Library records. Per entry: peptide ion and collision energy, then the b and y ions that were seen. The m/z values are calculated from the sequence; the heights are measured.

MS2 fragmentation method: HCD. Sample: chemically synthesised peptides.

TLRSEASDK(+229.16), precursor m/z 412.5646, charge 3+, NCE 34
186.1237 ... 10 <b3++>, 215.1390 ... 40 <b2>, 246.1550 ... 40 <y2++>, 289.6710 ... 50 <y3++>, 294.1610 ... 80 <b5++>
329.6796 ... 30 <b6++>, 371.2401 ... 70 <b3>, 376.2757 ... 999 <y1>, 458.2722 ... 90 <b4>, 491.3027 ... 809 <y2>
511.2774 ... 280 <y7++>, 567.8195 ... 160 <y8++>, 578.3347 ... 480 <y3>, 587.3148 ... 569 <b5>, 649.3718 ... 60 <y4>
658.3519 ... 330 <b6>, 745.3839 ... 30 <b7>, 865.4465 ... 20 <y6>

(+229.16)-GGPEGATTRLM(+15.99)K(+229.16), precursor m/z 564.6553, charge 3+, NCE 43
287.1917 ... 500 <b1>, 318.7012 ... 21 <y3++>, 344.2131 ... 833 <b2>, 376.2757 ... 978 <y1>, 441.2659 ... 62 <b3>
447.2756 ... 21 <y5++>, 523.3112 ... 166 <y2>, 528.7854 ... 687 <b9++>, 561.8287 ... 62 <y8++>, 570.3085 ... 770 <b4>
585.3275 ... 104 <b10++>, 627.3300 ... 999 <b5>, 658.8452 ... 42 <b11++>, 674.8765 ... 21 <y10++>, 698.3671 ... 708 <b6>
799.4147 ... 270 <b7>, 900.4624 ... 146 <b8>

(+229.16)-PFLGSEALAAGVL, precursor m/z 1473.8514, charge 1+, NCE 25
474.2914 ... 80 <b2>, 587.3754 ... 220 <b3>, 644.3969 ... 100 <b4>, 731.4290 ... 110 <b5>, 860.4716 ... 340 <b6>
931.5087 ... 460 <b7>, 1044.5928 ... 839 <b8>, 1115.6299 ... 899 <b9>, 1186.6670 ... 939 <b10>, 1243.6884 ... 420 <b11>
1342.7568 ... 999 <b12>